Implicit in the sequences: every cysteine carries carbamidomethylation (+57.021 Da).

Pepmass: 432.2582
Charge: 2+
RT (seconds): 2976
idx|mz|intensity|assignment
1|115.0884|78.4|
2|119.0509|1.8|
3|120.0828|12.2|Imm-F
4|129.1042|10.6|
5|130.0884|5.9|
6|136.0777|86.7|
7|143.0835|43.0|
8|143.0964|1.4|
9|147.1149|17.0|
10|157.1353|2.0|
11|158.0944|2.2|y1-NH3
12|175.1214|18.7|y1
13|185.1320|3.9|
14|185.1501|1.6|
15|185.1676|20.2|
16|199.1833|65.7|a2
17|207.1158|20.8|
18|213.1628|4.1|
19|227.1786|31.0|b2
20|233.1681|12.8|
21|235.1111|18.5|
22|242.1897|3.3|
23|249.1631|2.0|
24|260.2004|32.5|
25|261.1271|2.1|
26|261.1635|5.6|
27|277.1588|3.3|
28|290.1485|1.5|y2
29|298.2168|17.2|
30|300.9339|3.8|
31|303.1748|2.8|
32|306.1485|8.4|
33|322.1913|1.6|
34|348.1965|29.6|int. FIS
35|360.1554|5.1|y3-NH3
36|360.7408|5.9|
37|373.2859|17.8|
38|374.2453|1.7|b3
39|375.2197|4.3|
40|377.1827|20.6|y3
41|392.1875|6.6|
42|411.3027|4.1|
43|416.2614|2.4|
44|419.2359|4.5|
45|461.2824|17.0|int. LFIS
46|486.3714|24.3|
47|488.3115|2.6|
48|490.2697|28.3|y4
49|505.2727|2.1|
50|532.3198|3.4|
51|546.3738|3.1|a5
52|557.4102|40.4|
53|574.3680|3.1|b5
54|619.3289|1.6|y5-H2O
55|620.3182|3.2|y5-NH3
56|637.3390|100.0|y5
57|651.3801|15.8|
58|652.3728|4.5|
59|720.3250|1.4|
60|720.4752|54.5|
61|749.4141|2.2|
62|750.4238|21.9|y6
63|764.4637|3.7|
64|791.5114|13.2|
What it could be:
#1 ILFISDR 99%
Elemental formula: C40H66N10O11 | Calculated mass: 862.4913 Da | Precursor mass error: +12.3 ppm | Explained intensity: 37% | Bond coverage: 6 of 6 | Measured neutral mass: 862.502 Da | Residues the ladder does not order: none
Likely co-fragmented peptide: AAYALLLK (2+, m/z 431.78): b2 143.0835, y1 147.1149, y2 260.2004, b3 306.1485, y3 373.2859, y4 486.3714, y5 557.4102, y6 720.4752, y7 791.5114

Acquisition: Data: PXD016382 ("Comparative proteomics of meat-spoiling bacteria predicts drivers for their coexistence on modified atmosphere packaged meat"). Sample conditions: material: bacterial cells; medium: meat simulation medium; time: exponential growth phase. Proteolysis: trypsin. Instrument: Q Exactive HF-X; fragmentation: HCD.